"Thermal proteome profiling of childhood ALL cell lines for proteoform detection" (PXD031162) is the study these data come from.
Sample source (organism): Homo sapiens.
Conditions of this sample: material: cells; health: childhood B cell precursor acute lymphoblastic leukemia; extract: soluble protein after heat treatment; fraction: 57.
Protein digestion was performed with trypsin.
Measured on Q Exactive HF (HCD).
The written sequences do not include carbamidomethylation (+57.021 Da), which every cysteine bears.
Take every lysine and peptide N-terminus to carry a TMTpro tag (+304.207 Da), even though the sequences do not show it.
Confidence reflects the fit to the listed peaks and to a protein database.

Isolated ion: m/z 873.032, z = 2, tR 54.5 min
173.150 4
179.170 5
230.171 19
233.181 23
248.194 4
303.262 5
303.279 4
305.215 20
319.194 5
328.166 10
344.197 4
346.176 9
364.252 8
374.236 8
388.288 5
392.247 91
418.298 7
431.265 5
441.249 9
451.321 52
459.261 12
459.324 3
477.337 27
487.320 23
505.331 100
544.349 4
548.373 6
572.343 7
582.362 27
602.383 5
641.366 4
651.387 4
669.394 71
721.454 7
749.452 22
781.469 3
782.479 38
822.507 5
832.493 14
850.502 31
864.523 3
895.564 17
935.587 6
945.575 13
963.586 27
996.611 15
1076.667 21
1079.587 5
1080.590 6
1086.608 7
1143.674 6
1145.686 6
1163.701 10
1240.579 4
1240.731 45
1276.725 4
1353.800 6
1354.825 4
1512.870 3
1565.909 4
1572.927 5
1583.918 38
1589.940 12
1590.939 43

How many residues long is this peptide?
Its length is 10 residues.

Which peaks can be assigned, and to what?
305.215: whole tag
328.166: internal-PFT-H2O
346.176: internal-PFT
364.252: a1+
392.247: b1+
451.321: y1+
459.261: internal-LPFT
477.337: a2+
487.320: b2-H2O+
505.331: b2+
572.343: y7++
582.362: y2+
602.383: b3+
651.387: y3-H2O+
669.394: y3+
721.454: a4+
749.452: b4+
782.479: y4+
822.507: a5+
832.493: b5-H2O+
850.502: b5+
864.523: prec-NH3++
895.564: y5+
935.587: a6+
945.575: b6-H2O+
963.586: b6+
996.611: y6+
1076.667: b7+
1143.674: y7+
1145.686: b8-H2O+
1163.701: b8+
1240.731: y8+
1276.725: b9-H2O+

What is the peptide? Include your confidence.
SLPFTIISMK (confidence 0.99)